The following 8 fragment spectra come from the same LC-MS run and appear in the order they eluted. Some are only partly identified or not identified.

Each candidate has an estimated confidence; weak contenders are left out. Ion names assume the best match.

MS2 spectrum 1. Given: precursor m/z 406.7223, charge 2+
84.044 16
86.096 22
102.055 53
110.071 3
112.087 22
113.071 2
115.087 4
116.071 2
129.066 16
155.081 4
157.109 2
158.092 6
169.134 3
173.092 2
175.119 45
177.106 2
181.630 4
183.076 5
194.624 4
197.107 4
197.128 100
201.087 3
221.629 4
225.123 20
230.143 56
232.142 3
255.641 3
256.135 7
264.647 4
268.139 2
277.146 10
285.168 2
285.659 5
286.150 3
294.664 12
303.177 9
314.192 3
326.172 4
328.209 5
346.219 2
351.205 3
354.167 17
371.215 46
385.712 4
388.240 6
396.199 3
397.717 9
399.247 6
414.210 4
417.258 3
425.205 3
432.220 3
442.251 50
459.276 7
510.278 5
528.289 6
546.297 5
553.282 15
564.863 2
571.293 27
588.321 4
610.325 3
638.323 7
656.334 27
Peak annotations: 175.119 [y1 +R], 388.240 [y3 +GR], 459.276 [y4 +A], 230.143 [y4^2+], 588.321 [y5 +E], 294.664 [y5^2+], 351.205 [y6^2+ +I], 225.123 [b2 +[-17.0265]-QI], 354.167 [b3 +E], 425.205 [b4 +A], 638.323 [b6 +GR], 157.109 [y1-H2O], 158.092 [y1-NH3], 314.192 [y2-NH3], 371.215 [y3-NH3], 442.251 [y4-NH3], 221.629 [y4-NH3^2+], 571.293 [y5-NH3], 285.659 [y5-H2O^2+], 286.150 [y5-NH3^2+], 84.044 [a1], 197.128 [a2], 326.172 [a3], 397.717 [precursor-H2O^2+], 129.066 [internal AG], 173.092 [internal EA-CO], 183.076 [internal EA-H2O], 201.087 [internal EA], 285.168 [internal AGR], 414.210 [internal EAGR], 86.096 [immonium L/I], 102.055 [immonium E], 112.087 [immonium R-NH3]
Best hit: [-17.0265]-QIEAGRR (80%)

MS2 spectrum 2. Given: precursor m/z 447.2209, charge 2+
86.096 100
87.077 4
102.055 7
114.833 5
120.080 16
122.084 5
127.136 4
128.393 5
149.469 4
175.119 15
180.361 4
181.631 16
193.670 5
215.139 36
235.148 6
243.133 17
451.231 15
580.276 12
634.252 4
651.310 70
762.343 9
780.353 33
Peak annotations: 175.119 [y1 +R], 451.231 [y3 +FE], 580.276 [y4 +E], 651.310 [y5 +A], 780.353 [y6 +E], 243.133 [b2 +IE], 762.343 [y6-H2O], 215.139 [a2], 86.096 [immonium L/I], 102.055 [immonium E], 120.080 [immonium F]
Best hit: IEAEFER (95%)

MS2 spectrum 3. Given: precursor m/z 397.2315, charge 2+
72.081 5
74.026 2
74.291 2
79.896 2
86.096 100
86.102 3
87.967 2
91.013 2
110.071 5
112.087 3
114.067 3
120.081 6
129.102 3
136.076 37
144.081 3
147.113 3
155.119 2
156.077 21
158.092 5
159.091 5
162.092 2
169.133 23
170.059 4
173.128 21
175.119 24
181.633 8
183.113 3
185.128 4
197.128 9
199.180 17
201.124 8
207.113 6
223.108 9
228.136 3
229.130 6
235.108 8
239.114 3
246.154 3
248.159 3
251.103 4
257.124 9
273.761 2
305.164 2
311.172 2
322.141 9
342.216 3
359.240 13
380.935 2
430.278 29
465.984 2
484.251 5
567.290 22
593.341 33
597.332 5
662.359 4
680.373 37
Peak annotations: 175.119 [y1 +R], 246.154 [y2 +A], 359.240 [y3 +L], 430.278 [y4 +A], 593.341 [y5 +Y], 680.373 [y6 +S], 201.124 [b2 +LS], 158.092 [y1-NH3], 229.130 [y2-NH3], 342.216 [y3-NH3], 662.359 [y6-H2O], 183.113 [b2-H2O], 173.128 [a2], 185.128 [internal AL], 207.113 [internal YA-CO], 223.108 [internal SY-CO], 235.108 [internal YA], 251.103 [internal SY], 322.141 [internal SYA], 86.096 [immonium L/I], 112.087 [immonium R-NH3], 136.076 [immonium Y]
Best hit: LSYALAR (95%)

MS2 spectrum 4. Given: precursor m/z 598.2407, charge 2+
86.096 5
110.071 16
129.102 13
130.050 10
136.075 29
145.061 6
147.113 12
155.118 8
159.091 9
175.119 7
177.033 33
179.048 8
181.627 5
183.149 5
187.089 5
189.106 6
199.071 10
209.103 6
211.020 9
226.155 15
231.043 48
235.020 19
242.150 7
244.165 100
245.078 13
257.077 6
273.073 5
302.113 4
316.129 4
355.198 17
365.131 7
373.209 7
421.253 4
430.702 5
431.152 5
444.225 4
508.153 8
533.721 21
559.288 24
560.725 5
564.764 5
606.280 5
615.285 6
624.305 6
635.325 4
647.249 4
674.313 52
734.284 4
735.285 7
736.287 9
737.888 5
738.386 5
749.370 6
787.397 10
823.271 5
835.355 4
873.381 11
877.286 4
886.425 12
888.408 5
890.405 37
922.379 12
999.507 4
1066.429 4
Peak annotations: no ion series assigned
Best hit: no confident match

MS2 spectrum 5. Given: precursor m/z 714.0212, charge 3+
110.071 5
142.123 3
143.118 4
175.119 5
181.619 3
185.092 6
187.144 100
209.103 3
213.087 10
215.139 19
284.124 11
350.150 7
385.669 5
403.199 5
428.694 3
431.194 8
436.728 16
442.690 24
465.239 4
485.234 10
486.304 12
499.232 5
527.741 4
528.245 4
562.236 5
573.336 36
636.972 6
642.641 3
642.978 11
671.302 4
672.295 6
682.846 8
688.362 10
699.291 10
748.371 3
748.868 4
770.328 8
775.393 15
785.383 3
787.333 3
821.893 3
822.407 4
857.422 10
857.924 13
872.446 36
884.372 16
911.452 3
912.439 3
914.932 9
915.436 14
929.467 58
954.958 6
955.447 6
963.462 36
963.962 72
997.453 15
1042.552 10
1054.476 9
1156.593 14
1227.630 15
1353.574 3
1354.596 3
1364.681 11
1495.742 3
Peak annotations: no ion series assigned
Best hit: no peptide assigned

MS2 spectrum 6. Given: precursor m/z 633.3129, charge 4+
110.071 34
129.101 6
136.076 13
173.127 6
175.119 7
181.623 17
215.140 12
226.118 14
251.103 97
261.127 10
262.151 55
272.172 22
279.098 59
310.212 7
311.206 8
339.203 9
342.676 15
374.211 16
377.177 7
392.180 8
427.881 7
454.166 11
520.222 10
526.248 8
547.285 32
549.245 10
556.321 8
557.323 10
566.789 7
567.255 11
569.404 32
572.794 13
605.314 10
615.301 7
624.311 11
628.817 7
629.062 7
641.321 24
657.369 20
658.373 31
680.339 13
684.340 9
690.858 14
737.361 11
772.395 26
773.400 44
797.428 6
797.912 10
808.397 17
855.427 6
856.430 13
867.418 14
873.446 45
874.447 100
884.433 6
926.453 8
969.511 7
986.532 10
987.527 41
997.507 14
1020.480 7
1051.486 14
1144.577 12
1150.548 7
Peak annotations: no ion series assigned
Best hit: none found

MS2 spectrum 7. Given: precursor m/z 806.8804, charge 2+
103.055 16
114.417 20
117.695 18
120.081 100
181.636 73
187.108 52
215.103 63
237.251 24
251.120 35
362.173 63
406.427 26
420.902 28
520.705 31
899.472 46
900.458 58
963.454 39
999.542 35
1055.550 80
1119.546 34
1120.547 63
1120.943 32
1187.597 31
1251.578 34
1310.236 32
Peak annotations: no ion series assigned
Best hit: none found

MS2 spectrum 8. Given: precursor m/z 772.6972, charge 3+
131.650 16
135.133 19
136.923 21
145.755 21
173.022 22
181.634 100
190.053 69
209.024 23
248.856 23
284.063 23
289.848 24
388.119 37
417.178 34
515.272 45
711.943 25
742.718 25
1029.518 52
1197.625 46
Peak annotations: 1029.518 [y9], 515.272 [y9^2+], 1197.625 [y11 +PA], 190.053 [b1 +[+42.0106]-M[+15.9949]], 388.119 [b3-H2O], 417.178 [internal PFGD]
Best hit: [+42.0106]-M[+15.9949]ESLPSPFGDPAPNLSNSELR (60%)

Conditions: This sample is of Arabidopsis thaliana origin. Sample details: genotype: DCS3 overexpression (HA tag); treatment: immunoprecipitation bait DCS3 (HA tag). enzyme=trypsin. Fragmentation: HCD; instrument: Orbitrap Fusion.